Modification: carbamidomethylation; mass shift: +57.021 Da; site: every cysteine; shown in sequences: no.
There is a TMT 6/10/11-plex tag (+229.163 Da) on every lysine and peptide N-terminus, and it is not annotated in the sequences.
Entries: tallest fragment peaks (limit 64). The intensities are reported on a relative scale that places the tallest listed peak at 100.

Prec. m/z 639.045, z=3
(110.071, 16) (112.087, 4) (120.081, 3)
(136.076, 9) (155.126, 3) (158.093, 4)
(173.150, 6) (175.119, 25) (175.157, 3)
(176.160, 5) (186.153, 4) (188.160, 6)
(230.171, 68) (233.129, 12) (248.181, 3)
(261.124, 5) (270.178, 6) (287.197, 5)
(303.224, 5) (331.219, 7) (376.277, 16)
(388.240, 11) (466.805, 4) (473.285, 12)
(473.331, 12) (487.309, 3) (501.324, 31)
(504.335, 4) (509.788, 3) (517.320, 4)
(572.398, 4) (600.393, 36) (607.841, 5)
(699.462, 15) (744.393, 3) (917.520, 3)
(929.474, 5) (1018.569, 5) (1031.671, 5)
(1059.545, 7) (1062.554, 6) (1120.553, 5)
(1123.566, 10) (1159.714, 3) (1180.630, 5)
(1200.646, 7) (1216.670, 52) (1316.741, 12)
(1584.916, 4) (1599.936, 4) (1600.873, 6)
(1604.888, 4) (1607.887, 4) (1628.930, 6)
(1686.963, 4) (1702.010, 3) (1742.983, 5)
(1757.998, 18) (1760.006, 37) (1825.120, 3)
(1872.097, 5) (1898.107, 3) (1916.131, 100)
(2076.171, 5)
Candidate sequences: {"TGIVVPCKEGQLR": "99%"}
Chemical formula: C78[13C]8H149N21[15N]2O23S | Intensity explained: 43% | Backbone bonds with an ion: 7 of 12 | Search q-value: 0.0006 | Taxon: Homo sapiens | Precursor neutral mass: 1914.113 Da
Peak annotations:
(110.071, 16) [unknown] (112.087, 4) [imm(R-NH3)] (120.081, 3) [unknown]
(136.076, 9) [unknown] (155.126, 3) [unknown] (158.093, 4) [y1-NH3]
(173.150, 6) [unknown] (175.119, 25) [y1] (175.157, 3) [unknown]
(176.160, 5) [unknown] (186.153, 4) [unknown] (188.160, 6) [unknown]
(230.171, 68) [whole tag] (233.129, 12) [unknown] (248.181, 3) [unknown]
(261.124, 5) [unknown] (270.178, 6) [unknown] (287.197, 5) [unknown]
(303.224, 5) [a1] (331.219, 7) [b1] (376.277, 16) [unknown]
(388.240, 11) [b2] (466.805, 4) [unknown] (473.285, 12) [y4]
(473.331, 12) [a3] (487.309, 3) [unknown] (501.324, 31) [b3]
(504.335, 4) [unknown] (509.788, 3) [unknown] (517.320, 4) [unknown]
(572.398, 4) [a4] (600.393, 36) [b4] (607.841, 5) [unknown]
(699.462, 15) [b5] (744.393, 3) [internal PCKE] (917.520, 3) [unknown]
(929.474, 5) [internal PCKEGQ] (1018.569, 5) [unknown] (1031.671, 5) [unknown]
(1059.545, 7) [unknown] (1062.554, 6) [unknown] (1120.553, 5) [unknown]
(1123.566, 10) [unknown] (1159.714, 3) [unknown] (1180.630, 5) [unknown]
(1200.646, 7) [unknown] (1216.670, 52) [y8] (1316.741, 12) [unknown]
(1584.916, 4) [y12] (1599.936, 4) [unknown] (1600.873, 6) [unknown]
(1604.888, 4) [unknown] (1607.887, 4) [unknown] (1628.930, 6) [unknown]
(1686.963, 4) [unknown] (1702.010, 3) [unknown] (1742.983, 5) [unknown]
(1757.998, 18) [unknown] (1760.006, 37) [unknown] (1825.120, 3) [unknown]
(1872.097, 5) [unknown] (1898.107, 3) [unknown] (1916.131, 100) [unknown]
(2076.171, 5) [unknown]

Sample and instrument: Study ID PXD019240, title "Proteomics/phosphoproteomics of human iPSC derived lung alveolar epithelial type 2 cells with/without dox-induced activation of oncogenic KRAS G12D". Material from Homo sapiens was analysed. Experimental condition: strain: iPSC line with NKX2-1 GFP and SFTPC tdTomato reporters; material: iPSC-derived alveolar epithelial type 2 cells; genotype: doxycycline-inducible KRAS G12D in AAVS1; extract: whole proteome; tmt mix: doxycycline vs vehicle. Cleaved with trypsin. Data acquired on Q Exactive HF-X. Processing: isotope clusters collapsed and converted to charge 1; other peaks left as measured.